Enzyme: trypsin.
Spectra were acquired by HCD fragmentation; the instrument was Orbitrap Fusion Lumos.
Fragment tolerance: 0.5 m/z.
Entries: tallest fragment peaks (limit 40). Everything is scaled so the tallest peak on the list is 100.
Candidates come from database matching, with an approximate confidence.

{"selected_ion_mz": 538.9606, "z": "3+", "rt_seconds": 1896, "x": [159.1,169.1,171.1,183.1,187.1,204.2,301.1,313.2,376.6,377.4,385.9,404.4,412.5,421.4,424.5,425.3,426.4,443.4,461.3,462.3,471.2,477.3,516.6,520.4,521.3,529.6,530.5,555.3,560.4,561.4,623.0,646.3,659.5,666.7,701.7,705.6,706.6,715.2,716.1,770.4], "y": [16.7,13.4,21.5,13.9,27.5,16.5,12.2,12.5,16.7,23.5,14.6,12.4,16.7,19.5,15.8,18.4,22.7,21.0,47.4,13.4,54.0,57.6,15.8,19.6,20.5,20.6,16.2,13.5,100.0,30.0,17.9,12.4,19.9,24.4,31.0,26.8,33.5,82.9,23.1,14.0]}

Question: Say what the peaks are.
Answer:
ion	m/z
y6	560.4
y14 2+	715.2
y14 3+	477.3
y5	461.3
b14 2+	706.6
y6 isotope	561.4
b2	187.1
y13 2+	666.7
y5-H2O	443.4
y7	659.5
y12 2+	623.0
a2	159.1
y2	204.2
y5 isotope	462.3
b2-H2O	169.1
y4	404.4

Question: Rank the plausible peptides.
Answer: ADPSKELNTVVGTVGK, probability 0.99

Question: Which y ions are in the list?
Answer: y2, y4, y5, y6, y7, y12, y13 and y14.